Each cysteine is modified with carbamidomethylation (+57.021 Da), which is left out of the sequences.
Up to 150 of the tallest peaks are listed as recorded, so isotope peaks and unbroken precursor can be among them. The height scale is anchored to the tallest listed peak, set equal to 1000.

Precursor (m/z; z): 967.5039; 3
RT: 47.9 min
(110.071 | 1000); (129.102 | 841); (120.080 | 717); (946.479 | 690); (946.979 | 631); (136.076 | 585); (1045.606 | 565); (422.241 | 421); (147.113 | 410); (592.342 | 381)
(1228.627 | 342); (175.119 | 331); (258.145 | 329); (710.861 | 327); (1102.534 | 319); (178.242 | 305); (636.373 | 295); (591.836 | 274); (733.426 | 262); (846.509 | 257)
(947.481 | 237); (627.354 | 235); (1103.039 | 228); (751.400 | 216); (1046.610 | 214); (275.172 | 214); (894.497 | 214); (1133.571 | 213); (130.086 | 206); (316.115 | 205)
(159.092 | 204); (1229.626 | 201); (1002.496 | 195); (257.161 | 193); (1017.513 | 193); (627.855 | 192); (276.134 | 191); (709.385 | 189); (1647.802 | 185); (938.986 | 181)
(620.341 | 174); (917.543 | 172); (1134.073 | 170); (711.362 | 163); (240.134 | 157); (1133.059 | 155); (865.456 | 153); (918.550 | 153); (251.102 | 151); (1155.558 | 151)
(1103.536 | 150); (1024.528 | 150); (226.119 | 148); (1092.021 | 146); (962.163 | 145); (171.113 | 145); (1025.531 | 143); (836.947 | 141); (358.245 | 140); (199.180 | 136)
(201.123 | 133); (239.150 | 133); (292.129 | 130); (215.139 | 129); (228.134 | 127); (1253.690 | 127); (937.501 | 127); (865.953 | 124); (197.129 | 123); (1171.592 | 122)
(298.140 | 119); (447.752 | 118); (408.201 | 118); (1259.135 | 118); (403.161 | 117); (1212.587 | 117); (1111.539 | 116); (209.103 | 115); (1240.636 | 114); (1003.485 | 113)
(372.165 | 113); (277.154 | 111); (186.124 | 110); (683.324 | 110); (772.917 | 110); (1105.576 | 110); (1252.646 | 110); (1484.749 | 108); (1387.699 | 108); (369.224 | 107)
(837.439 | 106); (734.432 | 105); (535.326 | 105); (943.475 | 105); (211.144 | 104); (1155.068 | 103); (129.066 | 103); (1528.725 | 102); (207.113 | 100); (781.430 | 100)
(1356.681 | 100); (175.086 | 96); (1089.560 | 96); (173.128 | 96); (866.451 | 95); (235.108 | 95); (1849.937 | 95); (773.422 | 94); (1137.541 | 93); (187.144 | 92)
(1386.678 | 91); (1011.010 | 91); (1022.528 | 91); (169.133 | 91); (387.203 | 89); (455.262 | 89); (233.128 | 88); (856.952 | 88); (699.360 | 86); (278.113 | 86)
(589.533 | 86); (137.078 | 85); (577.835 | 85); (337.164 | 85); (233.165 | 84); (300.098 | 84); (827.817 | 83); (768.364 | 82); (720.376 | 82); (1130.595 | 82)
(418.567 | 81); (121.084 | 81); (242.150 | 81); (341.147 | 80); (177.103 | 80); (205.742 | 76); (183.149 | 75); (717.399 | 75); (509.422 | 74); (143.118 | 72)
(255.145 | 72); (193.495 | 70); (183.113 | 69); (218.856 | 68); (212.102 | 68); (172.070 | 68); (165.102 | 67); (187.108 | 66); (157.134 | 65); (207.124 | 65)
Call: KGSISFLIAQHAYQQGFSSVDTLFQK
Match confidence: 99%
Other candidates: none close
Elemental formula: C133H202N34O39; Monoisotopic mass: 2899.4868 Da; Precursor mass error: +1.0 ppm; Residues the ladder does not order: K1-G2, S3-F6, S19-V20
Peaks accounted for: 147.113 is y1; 275.172 is y2; 422.241 is y3; 535.326 is y4; 636.373 is y5; 751.400 is y6; 937.501 is y8; 1024.528 is y9; 1171.592 is y10; 1228.627 is y11; 1356.681 is y12; 1484.749 is y13; 1647.802 is y14; 186.124 is b2; 620.341 is b6; 733.426 is b7; 846.509 is b8; 917.543 is b9; 1045.606 is b10; 591.836 is b11^2; 1253.690 is b12; 627.354 is b12^2; 772.917 is b14^2; 836.947 is b15^2; 865.456 is b16^2; 938.986 is b17^2; 1133.059 is b21^2; 129.102 is y1-H2O; 130.086 is y1-NH3; 257.161 is y2-H2O; 258.145 is y2-NH3; 255.145 is b3-H2O; 455.262 is b5-H2O; 228.134 is b5-H2O^2; 856.952 is b16-NH3^2; 1017.513 is b19-NH3^2; 592.342 is a6; 173.128 is int. SI-CO; 183.113 is int. SI-H2O; 187.108 is int. SV; 187.144 is int. TL-CO; 197.129 is int. TL-H2O; 201.123 is int. SI; 207.113 is int. SF-CO; 209.103 is int. HA; 215.139 is int. TL; 235.108 is int. SF; 276.134 is int. FQ; 292.129 is int. YQ; 337.164 is int. AQH; 372.165 is int. HAY; 408.201 is int. AQHA; 110.071 is Imm-H; 120.080 is Imm-F; 136.076 is Imm-Y; 121.084 is Imm-F iso1; 137.078 is Imm-Y iso1; 627.855 is b12^2 iso1; 734.432 is b7 iso1; 773.422 is b14^2 iso1; 865.953 is b16^2 iso1; 866.451 is b16^2 iso2; 918.550 is b9 iso1; 1025.531 is y9 iso1; 1046.610 is b10 iso1; 1229.626 is y11 iso1

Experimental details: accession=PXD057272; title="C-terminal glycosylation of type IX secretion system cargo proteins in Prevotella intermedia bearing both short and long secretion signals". Organism(s): Prevotella intermedia ATCC 25611 = DSM 20706. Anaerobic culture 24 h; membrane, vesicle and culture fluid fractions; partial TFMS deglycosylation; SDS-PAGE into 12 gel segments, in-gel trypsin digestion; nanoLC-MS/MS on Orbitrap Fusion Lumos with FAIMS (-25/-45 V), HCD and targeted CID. The sample: strain: ATCC 25611; medium: brain-heart infusion and tryptic soy broth with hemin, vitamin K and cysteine; time: 24 h growth. Digest: trypsin. Note that the instrument was Orbitrap Fusion Lumos.